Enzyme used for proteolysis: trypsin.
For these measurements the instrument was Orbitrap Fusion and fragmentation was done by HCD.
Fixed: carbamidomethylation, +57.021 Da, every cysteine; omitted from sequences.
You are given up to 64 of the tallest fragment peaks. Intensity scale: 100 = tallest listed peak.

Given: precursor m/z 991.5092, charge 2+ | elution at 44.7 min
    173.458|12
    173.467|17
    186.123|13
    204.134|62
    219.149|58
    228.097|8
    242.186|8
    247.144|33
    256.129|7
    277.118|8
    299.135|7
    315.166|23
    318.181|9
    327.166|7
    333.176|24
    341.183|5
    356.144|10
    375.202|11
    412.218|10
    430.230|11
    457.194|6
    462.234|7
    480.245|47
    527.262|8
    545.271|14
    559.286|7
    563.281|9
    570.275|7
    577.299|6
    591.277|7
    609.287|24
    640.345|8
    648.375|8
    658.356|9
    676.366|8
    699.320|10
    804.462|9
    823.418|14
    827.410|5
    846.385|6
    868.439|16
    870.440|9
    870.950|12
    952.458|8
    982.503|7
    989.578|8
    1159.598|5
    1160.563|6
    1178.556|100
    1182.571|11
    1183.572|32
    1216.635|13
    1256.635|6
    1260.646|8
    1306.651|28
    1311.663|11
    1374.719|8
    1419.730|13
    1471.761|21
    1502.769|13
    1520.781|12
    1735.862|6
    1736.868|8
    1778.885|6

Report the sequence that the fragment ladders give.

Precursor at m/z 991.5092 and 2+, hence neutral mass 1981.004 Da.

The y ions, taken from the C-terminus, build up from water plus a proton (19.018):
y2 204.134: +185.116 = possibly G + K
y3 333.176: +129.042 = E
y4 480.245: +147.069 = F
y5 609.287: +129.042 = E
y7 823.418: +214.131 = possibly L/I + T
y8 952.458: +129.040 = E
y10 1178.556: +226.098 = possibly E + P
y11 1306.651: +128.095 = K
y12 1419.730: +113.079 = L/I
y13 1520.781: +101.051 = T
y(n) 1735.862: +215.081 = possibly N + T, or Q + S
Delta mass, final y ion to intact peptide (MH+): 246.15 = possibly F + V

b ions, from the N-terminus, starting at a proton (1.007):
b2 247.144: +246.137 = possibly F + V
b3 318.181: +71.037 = A
b4 375.202: +57.021 = G
b5 462.234: +87.032 = S
b6 563.281: +101.047 = T
b7 676.366: +113.085 = L/I
b8 804.462: +128.096 = K
b(n) 1159.598: +355.136 = a stretch that the mass alone does not identify
b(n) 1260.646: +101.048 = T
b(n) 1502.769: +242.123 = possibly E + L/I, or K + N
b(n) 1778.885: +276.116 = possibly E + F
(MH+ - H2O) less the final b ion: 185.12 = possibly G + K

Given the precursor mass, the b ion at 1260.646 and the y ion at 609.287 break bonds that are 113.09 apart: L/I

Together the steps give [246.137 Da]AGSTLK[226.098 Da]ETLEFE[185.116 Da], with each open stretch written as its mass. Each L may be isoleucine.

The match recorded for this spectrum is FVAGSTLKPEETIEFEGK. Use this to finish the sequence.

246.137: FV, 246.137 by calculation
226.098: PE, 226.095 by calculation
185.116: GK, 185.116 by calculation
The whole peptide comes to 1981.004 Da, against 1981.004 measured.

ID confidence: 99%
Annotated peaks: 1178.556 (y10) | 204.134 (y2) | 219.149 (a2) | 480.245 (y4) | 247.144 (b2) | 1306.651 (y11) | 333.176 (y3) | 609.287 (y5) | 315.166 (y3-H2O) | 868.439 (y16^2+) | 545.271 (b6-H2O) | 823.418 (y7) | 1502.769 (b14) | 186.123 (y2-H2O) | 1419.730 (y12) | 1520.781 (y13) | 375.202 (b4) | 699.320 (PEETIE internal) | 356.144 (PEE internal) | 804.462 (b8) | 658.356 (b7-H2O) | 318.181 (b3) | 563.281 (b6) | 648.375 (a7) | 1260.646 (b12) | 952.458 (y8) | 277.118 (EF internal) | 1736.868 (y16 iso1) | 242.186 (LK internal) | 676.366 (b7) | 462.234 (b5) | 982.503 (prec-H2O^2+) | 591.277 (y5-H2O) | 570.275 (PEETI internal) | 1735.862 (y16) | 457.194 (PEET internal) | 1778.885 (b16) | 1159.598 (b11)